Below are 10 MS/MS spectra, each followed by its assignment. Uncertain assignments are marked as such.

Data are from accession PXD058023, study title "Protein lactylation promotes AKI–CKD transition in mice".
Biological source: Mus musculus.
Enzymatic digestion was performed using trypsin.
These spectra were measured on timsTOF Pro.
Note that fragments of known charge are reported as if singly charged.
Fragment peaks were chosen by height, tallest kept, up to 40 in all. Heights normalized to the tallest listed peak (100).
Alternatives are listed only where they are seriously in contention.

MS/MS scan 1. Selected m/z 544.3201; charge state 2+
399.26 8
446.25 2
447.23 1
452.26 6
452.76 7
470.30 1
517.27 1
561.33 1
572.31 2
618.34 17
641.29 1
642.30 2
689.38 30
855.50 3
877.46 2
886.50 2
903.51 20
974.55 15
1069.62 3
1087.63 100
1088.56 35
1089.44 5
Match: LAK(+86.04)ADGIVSK
How sure: possible, 40%
Next best: none found
Precursor neutral mass: 1086.626 Da
Labelled peaks: 618.34: y6, 689.38: y7 +A, 903.51: y8 +K(+86.04), 452.26: y8^2, 974.55: y9 +A, 399.26: b3 +LAK(+86.04), 470.30: b4 +A, 886.50: y8-NH3, 1087.63: parent, 452.76: y8^2 M+1

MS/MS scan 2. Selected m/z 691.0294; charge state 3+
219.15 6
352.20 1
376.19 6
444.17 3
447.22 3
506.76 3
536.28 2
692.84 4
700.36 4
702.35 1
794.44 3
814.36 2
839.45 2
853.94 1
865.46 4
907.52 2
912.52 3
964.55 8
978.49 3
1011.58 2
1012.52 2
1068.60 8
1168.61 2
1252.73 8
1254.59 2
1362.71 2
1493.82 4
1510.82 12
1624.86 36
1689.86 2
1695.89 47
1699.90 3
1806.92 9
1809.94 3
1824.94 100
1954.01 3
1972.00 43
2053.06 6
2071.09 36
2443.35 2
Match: VFEANEEALGVVLHK(+86.04)DSK
How sure: probable, 90%
Next best: none found
Monoisotopic mass: 2070.0633 Da
Source protein: Mitochondrial import inner membrane translocase subunit TIM44 (Timm44, O35857)
Location: 223-240
Precursor neutral mass: 2070.066 Da
Labelled peaks: 700.36: y5, 912.52: y7 +VL, 1011.58: y8 +V, 1068.60: y9 +G, 1252.73: y11 +AL, 1510.82: y13 +EE, 1624.86: y14 +N, 1695.89: y15 +A, 1824.94: y16 +E, 1972.00: y17 +F, 376.19: b3 +VFE, 447.22: b4 +A, 839.45: y15-H2O^2, 1806.92: y16-H2O, 1954.01: y17-H2O, 219.15: a2, 2071.09: parent, 352.20: internal HK(+86.04), 444.17: internal EANE

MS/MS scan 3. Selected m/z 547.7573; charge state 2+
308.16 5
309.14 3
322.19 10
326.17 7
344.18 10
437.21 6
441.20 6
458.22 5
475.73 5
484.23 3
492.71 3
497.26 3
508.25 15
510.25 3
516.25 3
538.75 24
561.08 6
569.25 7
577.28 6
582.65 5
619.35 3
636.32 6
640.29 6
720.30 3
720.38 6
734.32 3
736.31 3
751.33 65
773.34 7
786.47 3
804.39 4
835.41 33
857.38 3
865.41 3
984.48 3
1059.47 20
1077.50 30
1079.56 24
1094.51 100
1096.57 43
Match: EK(+86.04)DQADFR
How sure: probable, 90%
Next best: none found
Monoisotopic mass: 1093.5040 Da
Source protein: Far upstream element (FUSE) binding protein 3 (Fubp3, Q3TIX6)
Location: 234-241
Precursor neutral mass: 1093.500 Da
Labelled peaks: 322.19: y2 +FR, 437.21: y3 +D, 508.25: y4 +A, 636.32: y5 +Q, 751.33: y6 +D, 344.18: b2 +EK(+86.04), 773.34: b6, 734.32: y6-NH3, 326.17: b2-H2O, 441.20: b3-H2O, 569.25: b4-H2O, 640.29: b5-H2O, 538.75: parent-H2O^2, 1094.51: parent, 458.22: internal K(+86.04)DQ

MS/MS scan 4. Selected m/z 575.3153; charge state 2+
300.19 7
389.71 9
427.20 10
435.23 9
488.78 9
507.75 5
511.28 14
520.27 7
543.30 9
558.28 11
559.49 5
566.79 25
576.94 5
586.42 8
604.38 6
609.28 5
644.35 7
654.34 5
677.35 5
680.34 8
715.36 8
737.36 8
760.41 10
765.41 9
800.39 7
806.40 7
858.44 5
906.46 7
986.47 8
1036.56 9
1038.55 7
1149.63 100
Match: ISVLGK(+86.04)GSM(+15.99)R
How sure: possible, 40%
Next best: none found
Precursor neutral mass: 1148.616 Da
Labelled peaks: 680.34: y5, 737.36: y6 +G, 1036.56: y9 +SVL, 300.19: b3 +ISV, 1149.63: parent

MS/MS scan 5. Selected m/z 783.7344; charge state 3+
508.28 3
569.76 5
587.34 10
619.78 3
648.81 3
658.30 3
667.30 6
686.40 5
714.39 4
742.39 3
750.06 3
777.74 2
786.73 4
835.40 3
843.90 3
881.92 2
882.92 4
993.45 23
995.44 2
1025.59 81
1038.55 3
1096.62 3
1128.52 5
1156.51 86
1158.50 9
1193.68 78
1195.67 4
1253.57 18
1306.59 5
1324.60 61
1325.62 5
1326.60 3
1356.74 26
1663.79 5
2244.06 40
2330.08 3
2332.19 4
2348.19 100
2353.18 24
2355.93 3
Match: SNC(+57.02)KPSTFAYPAPLEVPK(+86.04)EK
How sure: possible, 40%
Next best: none found
Precursor neutral mass: 2348.181 Da
Labelled peaks: 587.34: y4, 1025.59: y8, 1096.62: y9 +A, 1193.68: y10 +P, 1356.74: y11 +Y, 714.39: y12^2 +A, 993.45: b9, 1156.51: b10 +Y, 1253.57: b11 +P, 1324.60: b12 +A, 1663.79: b15 +PLE, 881.92: b16^2 +V, 569.76: b10-H2O^2, 1306.59: b12-H2O, 1128.52: a10, 777.74: parent-H2O^3, 508.28: internal PAPLE

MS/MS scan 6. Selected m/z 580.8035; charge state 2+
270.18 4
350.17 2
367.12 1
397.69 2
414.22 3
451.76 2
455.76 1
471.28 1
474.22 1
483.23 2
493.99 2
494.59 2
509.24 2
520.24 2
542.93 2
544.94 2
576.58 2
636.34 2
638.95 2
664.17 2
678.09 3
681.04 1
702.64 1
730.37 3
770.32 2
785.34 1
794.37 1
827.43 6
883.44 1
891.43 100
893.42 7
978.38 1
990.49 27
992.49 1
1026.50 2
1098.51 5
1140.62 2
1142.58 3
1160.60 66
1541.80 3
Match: not identified
Precursor neutral mass: 1159.592 Da

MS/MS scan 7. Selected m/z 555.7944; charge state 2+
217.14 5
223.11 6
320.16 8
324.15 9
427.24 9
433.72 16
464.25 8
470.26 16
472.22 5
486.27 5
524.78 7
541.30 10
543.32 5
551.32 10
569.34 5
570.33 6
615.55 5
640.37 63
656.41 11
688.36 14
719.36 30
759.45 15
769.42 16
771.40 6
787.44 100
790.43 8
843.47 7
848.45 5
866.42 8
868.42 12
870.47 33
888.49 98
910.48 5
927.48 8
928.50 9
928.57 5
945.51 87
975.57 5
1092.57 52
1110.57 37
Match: VPASK(+86.04)AFTGF
How sure: probable, 85%
Next best: none found
Monoisotopic mass: 1109.5757 Da
Source protein: Medium-chain specific acyl-CoA dehydrogenase, mitochondrial (Acadm, P45952)
Location: 213-222
Precursor neutral mass: 1109.574 Da
Labelled peaks: 223.11: y2 +GF, 324.15: y3 +T, 569.34: b5, 640.37: b6 +A, 787.44: b7 +F, 888.49: b8 +T, 945.51: b9 +G, 551.32: b5-H2O, 769.42: b7-H2O, 870.47: b8-H2O, 927.48: b9-H2O, 464.25: b9-H2O^2, 759.45: a7, 470.26: internal PASK(+86.04), 541.30: internal PASK(+86.04)A, 688.36: internal PASK(+86.04)AF

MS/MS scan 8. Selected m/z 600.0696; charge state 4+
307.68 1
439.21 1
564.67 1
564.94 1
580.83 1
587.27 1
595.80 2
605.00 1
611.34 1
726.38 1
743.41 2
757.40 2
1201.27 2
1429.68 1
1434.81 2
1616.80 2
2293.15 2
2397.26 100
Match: ERDVSVNYK(+86.04)HNLIEVRPDK
How sure: unlikely, 35%
Next best: none found
Precursor neutral mass: 2396.249 Da
Labelled peaks: 307.68: y5^2, 743.41: y6 +E, 1434.81: y11, 587.27: b5, 726.38: y6-NH3, 595.80: parent-NH3^4, 2397.26: parent

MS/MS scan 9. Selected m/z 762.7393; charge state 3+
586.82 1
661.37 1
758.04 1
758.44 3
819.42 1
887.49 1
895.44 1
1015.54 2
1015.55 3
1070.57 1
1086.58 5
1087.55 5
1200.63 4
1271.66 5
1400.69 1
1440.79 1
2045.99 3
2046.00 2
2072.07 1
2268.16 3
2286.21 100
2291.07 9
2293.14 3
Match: MK(+86.04)DEQKQLLAEQENIIAAK
How sure: unlikely, 20%
Next best: MKDEQK(+86.04)QLLAEQENIIAAK - unlikely, 20%
Precursor neutral mass: 2285.196 Da
Labelled peaks for the first candidate: 758.44: y7, 1015.54: y9 +EQ, 1086.58: y10 +A, 1440.79: y13 +QLL, 1087.55: b8, 1200.63: b9 +L, 1271.66: b10 +A, 1400.69: b11 +E, 1070.57: b18^2, 2286.21: parent

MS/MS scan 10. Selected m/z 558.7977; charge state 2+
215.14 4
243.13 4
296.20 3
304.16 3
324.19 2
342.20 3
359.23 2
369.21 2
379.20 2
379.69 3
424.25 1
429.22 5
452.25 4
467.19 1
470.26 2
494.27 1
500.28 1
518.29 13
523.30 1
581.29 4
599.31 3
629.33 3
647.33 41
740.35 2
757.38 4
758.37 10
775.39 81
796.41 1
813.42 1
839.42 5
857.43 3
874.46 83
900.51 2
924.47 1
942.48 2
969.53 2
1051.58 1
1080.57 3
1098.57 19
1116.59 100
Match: EIVQEK(+86.04)ER
How sure: probable, 90%
Next best: none found
Monoisotopic mass: 1115.5823 Da
Source protein: LIM and calponin homology domains-containing protein 1 (Limch1, Q3UH68)
Location: 414-421
Precursor neutral mass: 1115.581 Da
Labelled peaks: 304.16: y2 +ER, 518.29: y3 +K(+86.04), 647.33: y4 +E, 775.39: y5 +Q, 874.46: y6 +V, 494.27: y7^2 +I, 243.13: b2 +EI, 342.20: b3 +V, 470.26: b4 +Q, 599.31: b5 +E, 942.48: b7 +K(+86.04)E, 500.28: y3-H2O, 629.33: y4-H2O, 757.38: y5-H2O, 758.37: y5-NH3, 379.20: y5-H2O^2, 379.69: y5-NH3^2, 857.43: y6-NH3, 429.22: y6-NH3^2, 969.53: y7-H2O, 324.19: b3-H2O, 452.25: b4-H2O, 581.29: b5-H2O, 796.41: b6-NH3, 924.47: b7-H2O, 215.14: a2, 1116.59: parent